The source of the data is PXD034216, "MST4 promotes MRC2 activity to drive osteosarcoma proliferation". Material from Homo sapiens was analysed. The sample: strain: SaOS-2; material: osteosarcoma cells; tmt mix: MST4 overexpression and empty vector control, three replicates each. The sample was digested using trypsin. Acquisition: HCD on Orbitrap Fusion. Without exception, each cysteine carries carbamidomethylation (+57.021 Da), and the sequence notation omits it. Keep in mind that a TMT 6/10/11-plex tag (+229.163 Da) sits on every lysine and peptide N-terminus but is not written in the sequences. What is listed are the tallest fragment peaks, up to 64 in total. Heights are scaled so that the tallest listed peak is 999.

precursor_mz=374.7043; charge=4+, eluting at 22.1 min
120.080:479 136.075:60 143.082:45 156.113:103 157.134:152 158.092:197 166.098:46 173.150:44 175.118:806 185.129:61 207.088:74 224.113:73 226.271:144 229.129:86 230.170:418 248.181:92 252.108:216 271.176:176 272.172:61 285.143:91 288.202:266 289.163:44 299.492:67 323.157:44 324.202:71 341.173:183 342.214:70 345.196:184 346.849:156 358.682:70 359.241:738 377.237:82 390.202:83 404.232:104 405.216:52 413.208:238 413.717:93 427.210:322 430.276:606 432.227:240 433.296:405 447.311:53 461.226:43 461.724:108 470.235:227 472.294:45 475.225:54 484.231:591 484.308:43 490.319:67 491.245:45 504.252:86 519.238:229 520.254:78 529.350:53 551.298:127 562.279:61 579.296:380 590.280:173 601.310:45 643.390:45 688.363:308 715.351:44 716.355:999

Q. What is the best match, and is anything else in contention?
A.
1. DSFHHNVAALR	0.99

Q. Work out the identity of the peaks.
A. 175.12 (y1); 288.20 (y2); 359.24 (y3); 430.28 (y4); 643.39 (y6); 345.20 (b1); 432.23 (b2); 579.30 (b3); 716.36 (b4); 358.68 (b4 2+); 427.21 (b5 2+); 285.14 (b5 3+); 484.23 (b6 2+); 323.16 (b6 3+); 158.09 (y1-NH3); 271.18 (y2-NH3); 342.21 (y3-NH3); 475.23 (b6-H2O 2+); 404.23 (a2); 551.30 (a3); 688.36 (a4); 143.08 (int(AA)); 157.13 (int(AL-CO)); 185.13 (int(AL)); 224.11 (int(HN-CO)); 252.11 (int(HN)); 120.08 (immonium F); 230.17 (whole tag)

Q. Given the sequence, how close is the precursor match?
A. Computed m/z 374.7046, giving -0.9 ppm error.

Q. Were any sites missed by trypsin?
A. No site was missed.

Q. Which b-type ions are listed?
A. b1, b2, b3, b4, b5 and b6.